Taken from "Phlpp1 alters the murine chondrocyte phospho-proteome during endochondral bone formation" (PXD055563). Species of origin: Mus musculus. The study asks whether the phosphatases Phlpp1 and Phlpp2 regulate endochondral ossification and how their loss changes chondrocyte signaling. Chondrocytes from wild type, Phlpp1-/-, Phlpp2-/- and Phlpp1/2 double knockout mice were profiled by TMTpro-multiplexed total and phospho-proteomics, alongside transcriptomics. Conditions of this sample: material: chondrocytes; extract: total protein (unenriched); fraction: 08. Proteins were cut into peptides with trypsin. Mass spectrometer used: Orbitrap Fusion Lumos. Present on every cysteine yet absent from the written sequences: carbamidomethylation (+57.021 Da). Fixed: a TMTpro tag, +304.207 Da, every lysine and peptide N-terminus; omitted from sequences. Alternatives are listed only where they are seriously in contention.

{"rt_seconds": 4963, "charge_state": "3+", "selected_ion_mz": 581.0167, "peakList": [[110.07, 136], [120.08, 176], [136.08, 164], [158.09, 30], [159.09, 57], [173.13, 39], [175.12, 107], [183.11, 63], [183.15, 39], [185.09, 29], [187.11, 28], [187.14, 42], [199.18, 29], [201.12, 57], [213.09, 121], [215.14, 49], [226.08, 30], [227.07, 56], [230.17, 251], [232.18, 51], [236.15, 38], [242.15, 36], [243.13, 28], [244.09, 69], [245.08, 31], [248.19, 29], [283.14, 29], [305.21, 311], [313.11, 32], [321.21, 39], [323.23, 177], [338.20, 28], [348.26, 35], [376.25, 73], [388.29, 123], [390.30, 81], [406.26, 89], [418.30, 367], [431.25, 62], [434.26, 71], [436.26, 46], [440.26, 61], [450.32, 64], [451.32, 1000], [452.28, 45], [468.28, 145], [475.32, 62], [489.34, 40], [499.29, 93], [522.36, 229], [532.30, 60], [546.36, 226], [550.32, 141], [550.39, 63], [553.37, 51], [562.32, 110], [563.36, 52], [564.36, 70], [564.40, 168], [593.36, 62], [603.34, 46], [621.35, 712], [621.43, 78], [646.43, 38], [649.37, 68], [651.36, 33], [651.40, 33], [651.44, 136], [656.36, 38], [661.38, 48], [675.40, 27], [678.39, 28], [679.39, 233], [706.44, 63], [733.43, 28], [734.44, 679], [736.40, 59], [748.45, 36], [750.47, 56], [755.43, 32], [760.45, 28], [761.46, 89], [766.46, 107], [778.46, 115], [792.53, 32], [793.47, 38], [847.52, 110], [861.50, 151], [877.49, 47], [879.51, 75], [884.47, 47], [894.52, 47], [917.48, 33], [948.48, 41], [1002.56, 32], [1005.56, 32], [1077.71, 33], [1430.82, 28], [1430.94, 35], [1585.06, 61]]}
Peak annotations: 451.32 y1; 564.40 y2; 651.44 y3; 766.46 y4; 894.52 y5; 376.25 b1; 550.32 b3; 621.35 b4; 734.44 b5; 847.52 b6; 748.45 y4-H2O; 877.49 y5-NH3; 532.30 b3-H2O; 603.34 b4-H2O; 348.26 a1; 593.36 a4; 706.44 a5; 305.21 whole tag
Proposed sequence: ASSALIQDSLK (confidence 99%)
Mass error: +0.2 ppm
Share of listed intensity explained: 39%
Backbone bonds with an ion: 9 of 10
Protein match: Cytoplasmic dynein 2 heavy chain 1 (Dync2h1, Q45VK7)
Measured neutral mass: 1740.028 Da
Order not fixed by the main ion series: none